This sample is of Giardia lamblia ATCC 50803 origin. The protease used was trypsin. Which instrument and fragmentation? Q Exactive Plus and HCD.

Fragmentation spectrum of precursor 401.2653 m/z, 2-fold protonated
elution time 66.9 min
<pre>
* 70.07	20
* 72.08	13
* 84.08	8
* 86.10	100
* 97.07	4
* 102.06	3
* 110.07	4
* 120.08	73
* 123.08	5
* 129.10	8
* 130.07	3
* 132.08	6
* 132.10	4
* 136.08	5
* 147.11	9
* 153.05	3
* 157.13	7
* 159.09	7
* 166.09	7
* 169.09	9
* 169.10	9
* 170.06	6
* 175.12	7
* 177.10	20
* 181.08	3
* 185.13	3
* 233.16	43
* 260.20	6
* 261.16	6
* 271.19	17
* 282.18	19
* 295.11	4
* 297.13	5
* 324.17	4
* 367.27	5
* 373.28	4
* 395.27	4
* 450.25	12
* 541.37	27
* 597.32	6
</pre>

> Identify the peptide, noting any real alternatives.
FLPALLK, 85%

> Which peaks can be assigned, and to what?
{"70.07": "Imm-P", "84.08": "Imm-K-NH3", "86.10": "Imm-L/I", "120.08": "Imm-F", "129.10": "y1-H2O", "147.11": "y1", "157.13": "int. AL-CO", "169.10": "int. PA", "185.13": "int. AL", "233.16": "a2", "260.20": "y2", "261.16": "b2", "271.19": "y5++", "282.18": "int. LPA", "373.28": "y3", "395.27": "int. LPAL", "541.37": "y5"}